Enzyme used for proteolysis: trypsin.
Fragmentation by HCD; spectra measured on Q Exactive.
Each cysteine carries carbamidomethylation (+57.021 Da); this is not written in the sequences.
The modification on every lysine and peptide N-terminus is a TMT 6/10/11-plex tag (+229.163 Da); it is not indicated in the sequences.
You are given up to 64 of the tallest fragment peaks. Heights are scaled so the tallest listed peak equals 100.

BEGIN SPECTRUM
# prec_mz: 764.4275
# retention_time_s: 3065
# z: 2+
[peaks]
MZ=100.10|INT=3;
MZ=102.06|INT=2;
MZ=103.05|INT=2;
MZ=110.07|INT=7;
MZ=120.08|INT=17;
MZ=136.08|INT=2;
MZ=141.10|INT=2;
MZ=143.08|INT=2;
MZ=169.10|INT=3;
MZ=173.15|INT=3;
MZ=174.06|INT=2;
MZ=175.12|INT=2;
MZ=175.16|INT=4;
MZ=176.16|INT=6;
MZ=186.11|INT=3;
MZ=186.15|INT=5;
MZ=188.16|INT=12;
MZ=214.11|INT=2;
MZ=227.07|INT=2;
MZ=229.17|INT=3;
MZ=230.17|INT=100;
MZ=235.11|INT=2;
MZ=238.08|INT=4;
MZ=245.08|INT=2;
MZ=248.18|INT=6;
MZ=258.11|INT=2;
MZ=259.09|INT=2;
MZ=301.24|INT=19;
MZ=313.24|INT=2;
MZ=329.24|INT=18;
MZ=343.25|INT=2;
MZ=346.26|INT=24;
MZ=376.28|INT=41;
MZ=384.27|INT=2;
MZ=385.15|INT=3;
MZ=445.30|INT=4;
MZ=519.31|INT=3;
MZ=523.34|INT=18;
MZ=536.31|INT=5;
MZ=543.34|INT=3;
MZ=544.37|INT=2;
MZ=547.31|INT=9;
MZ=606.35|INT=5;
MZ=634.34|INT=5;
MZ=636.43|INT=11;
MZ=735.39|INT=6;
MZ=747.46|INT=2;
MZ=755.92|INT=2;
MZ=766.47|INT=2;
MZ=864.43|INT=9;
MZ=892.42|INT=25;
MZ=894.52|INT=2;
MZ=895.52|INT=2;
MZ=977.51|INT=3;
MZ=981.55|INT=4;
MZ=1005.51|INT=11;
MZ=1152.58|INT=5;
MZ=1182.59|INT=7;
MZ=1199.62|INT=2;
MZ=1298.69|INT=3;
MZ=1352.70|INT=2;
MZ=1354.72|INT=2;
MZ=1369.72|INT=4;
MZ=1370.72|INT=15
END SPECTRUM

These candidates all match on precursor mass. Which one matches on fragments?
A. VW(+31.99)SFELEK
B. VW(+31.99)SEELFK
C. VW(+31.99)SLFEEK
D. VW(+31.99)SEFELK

Answer: B, VW(+31.99)SEELFK. Matched b and y ions: 8 for A, 12 for B, 8 for C and 8 for D.

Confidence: 90%
Matched peaks: imm E = 102.06, imm F = 120.08, intact tag = 230.17, EE internal = 259.09, a1 = 301.24, b1 = 329.24, y1 = 376.28, a2 = 519.31, y2 = 523.34, b2 = 547.31, a3 = 606.35, b3 = 634.34, y3 = 636.43, y4-H2O = 747.46, a5 = 864.43, b5 = 892.42, y5 = 894.52, y5+i = 895.52, a6 = 977.51, y6 = 981.55, b6 = 1005.51, b7 = 1152.58, y7-NH3 = 1182.59, y7 = 1199.62